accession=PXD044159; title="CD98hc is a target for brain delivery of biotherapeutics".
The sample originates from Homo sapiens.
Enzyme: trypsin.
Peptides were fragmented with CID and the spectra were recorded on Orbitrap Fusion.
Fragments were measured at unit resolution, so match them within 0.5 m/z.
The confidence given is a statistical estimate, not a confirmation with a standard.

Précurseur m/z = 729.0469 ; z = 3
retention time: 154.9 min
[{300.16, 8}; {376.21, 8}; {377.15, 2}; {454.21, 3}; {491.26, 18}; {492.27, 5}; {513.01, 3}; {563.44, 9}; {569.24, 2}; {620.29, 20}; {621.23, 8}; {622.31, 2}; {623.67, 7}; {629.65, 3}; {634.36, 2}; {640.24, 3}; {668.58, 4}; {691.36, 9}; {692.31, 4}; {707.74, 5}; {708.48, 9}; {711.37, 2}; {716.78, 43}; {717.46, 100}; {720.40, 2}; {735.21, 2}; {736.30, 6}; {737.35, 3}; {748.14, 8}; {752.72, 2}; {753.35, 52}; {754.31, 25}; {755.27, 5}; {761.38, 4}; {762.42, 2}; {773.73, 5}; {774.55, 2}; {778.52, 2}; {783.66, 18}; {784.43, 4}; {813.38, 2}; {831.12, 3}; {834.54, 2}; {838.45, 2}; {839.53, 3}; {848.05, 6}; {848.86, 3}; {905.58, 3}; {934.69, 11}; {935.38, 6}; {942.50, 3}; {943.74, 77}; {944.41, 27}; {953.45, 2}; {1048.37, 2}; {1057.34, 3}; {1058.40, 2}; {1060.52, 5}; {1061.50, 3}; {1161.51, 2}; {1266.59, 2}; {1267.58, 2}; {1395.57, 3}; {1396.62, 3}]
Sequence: DAIPENLPPLTADFAEDK[+229.1629]
P(correct): 0.99
Could also be: nothing close
Modified residues: a TMT 6/10/11-plex tag on K18
Molecular formula: C95[13C]4H154N21[15N]O33
Calculated monoisotopic mass: 2184.1153 Da
Error: +1.6 ppm
Explained intensity: 59%
Cleavages seen: 11 of 17
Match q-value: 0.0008
Protein match: Albumin (ALB, P02769)
Location: 319-336
Fragment assignments: {"b3": 300.16, "y1": 376.21, "y1 isotope": 377.15, "y2": 491.26, "y2 isotope": 492.27, "y8²⁺": 563.44, "y3": 620.29, "y3 isotope": 621.23, "b6": 640.24, "y4": 691.36, "y4 isotope": 692.31, "y11²⁺": 716.78, "b7-NH3": 736.30, "b7-NH3 isotope": 737.35, "b7": 753.35, "b7 isotope": 754.31, "b15²⁺": 783.66, "y5": 838.45, "b16²⁺": 848.05, "b17²⁺": 905.58, "y15-H2O²⁺": 934.69, "y15²⁺": 943.74, "y6": 953.45, "b10": 1060.52, "b10 isotope": 1061.50, "b11": 1161.51}